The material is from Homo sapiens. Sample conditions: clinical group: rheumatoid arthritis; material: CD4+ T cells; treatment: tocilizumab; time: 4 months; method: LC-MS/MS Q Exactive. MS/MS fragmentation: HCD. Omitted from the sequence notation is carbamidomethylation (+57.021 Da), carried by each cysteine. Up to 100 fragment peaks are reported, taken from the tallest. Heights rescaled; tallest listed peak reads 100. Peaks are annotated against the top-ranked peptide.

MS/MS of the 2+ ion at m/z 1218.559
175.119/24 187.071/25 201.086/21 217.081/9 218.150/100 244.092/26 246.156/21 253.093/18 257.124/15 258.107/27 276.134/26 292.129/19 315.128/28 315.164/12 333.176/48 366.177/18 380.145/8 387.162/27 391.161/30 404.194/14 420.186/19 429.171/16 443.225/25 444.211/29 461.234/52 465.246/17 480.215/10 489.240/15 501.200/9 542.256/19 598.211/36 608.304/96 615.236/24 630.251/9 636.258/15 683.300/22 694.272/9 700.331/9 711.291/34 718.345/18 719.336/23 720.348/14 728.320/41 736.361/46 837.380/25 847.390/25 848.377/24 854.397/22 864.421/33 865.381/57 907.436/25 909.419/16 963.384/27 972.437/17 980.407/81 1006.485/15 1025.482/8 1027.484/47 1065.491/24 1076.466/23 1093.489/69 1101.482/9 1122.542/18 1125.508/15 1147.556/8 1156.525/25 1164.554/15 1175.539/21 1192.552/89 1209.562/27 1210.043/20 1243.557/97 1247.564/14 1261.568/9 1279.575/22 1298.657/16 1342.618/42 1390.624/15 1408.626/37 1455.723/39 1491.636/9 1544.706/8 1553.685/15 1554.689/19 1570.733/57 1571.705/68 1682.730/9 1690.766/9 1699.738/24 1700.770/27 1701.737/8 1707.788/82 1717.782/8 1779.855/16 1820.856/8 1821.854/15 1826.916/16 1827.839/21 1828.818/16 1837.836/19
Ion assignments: 218.15 is y2 +AK | 333.18 is y3 +D | 461.23 is y4 +Q | 608.30 is y5 +F | 736.36 is y6 +Q | 864.42 is y7 +Q | 1027.48 is y8 +Y | 1156.53 is y9 +E | 1243.56 is y10 +S | 1342.62 is y11 +V | 1455.72 is y12 +L | 1570.73 is y13 +D | 1707.79 is y14 +H | 854.40 is y14++ | 1820.86 is y15 +I | 187.07 is b2 +GE | 258.11 is b3 +A | 501.20 is b5 +EN | 615.24 is b6 +N | 728.32 is b7 +I | 865.38 is b8 +H | 980.41 is b9 +D | 1093.49 is b10 +L | 1192.55 is b11 +V | 1279.58 is b12 +S | 1408.63 is b13 +E | 1571.71 is b14 +Y | 1699.74 is b15 +Q | 315.16 is y3-H2O | 443.23 is y4-H2O | 444.21 is y4-NH3 | 718.35 is y6-H2O | 719.34 is y6-NH3 | 847.39 is y7-NH3 | 1690.77 is y14-NH3 | 598.21 is b6-NH3 | 711.29 is b7-NH3 | 963.38 is b9-NH3 | 1076.47 is b10-NH3 | 1175.54 is b11-NH3 | 1261.57 is b12-H2O | 1390.62 is b13-H2O | 1553.69 is b14-H2O | 1682.73 is b15-NH3 | 837.38 is a8 | 1065.49 is a10 | 201.09 is int EA | 217.08 is int SE | 244.09 is int EN | 253.09 is int HD | 257.12 is int QQ | 276.13 is int QF | 292.13 is int YQ | 315.13 is int AEN | 366.18 is int IHD | 380.15 is int SEY | 391.16 is int FQD | 404.19 is int QQF | 420.19 is int YQQ | 429.17 is int AENN | 465.25 is int HDLV | 1554.69 is b14-H2O iso1 | 1821.85 is y15 iso1
Top hit: GEAENNIHDLVSEYQQFQDAK isolated at M+1 (confidence 90%)
Formula: C104H155N29O39; Backbone bonds with an ion: 17 of 20; Source protein: Tubulin beta-1 chain (TUBB1, Q9H4B7); Measured neutral mass: 2435.103 Da (M+1 peak)